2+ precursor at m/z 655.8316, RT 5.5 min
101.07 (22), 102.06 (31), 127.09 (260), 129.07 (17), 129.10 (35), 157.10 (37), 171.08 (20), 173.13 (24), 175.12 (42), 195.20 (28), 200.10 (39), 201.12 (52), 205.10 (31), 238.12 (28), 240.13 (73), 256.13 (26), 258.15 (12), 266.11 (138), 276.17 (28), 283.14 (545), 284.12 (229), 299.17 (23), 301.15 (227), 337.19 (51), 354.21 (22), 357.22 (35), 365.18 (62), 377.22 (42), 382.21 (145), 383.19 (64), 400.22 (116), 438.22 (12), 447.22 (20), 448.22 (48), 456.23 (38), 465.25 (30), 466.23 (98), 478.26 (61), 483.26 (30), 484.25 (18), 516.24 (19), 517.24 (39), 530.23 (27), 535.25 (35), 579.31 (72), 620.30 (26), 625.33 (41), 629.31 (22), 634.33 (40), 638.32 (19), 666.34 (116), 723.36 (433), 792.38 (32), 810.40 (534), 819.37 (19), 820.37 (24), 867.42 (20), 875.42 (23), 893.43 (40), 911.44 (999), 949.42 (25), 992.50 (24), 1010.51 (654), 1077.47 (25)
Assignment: (carb)-EKVTSGSTTTTR (high)
Chemical formula: C51H91N17O23
Cleavages seen: 10 of 11
Protein's organism: Homo sapiens
Observed mass: 1309.649 Da
What each peak is: y9 at 911.44, y10 at 1010.51, b2-18 at 283.14, y8 at 810.40, y7 at 723.36, b2-17 at 284.12, b2 at 301.15, b3-18 at 382.21, b3 at 400.22, y6 at 666.34, y5 at 579.31, b3-17 at 383.19, y4 at 478.26, internal VT at 201.12, y1 at 175.12, y3 at 377.22, y9-18 at 893.43, y9^2 at 456.23, y8-18 at 792.38, imm(E) at 102.06, b4-18 at 483.26, y2 at 276.17, y10-18 at 992.50, internal VT-28 at 173.13, y9-18^2 at 447.22

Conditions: The sample was taken from Homo sapiens. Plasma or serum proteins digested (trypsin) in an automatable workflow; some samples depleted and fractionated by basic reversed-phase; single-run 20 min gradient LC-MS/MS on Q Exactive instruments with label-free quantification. The sample was digested using trypsin. Peptides were fragmented with HCD.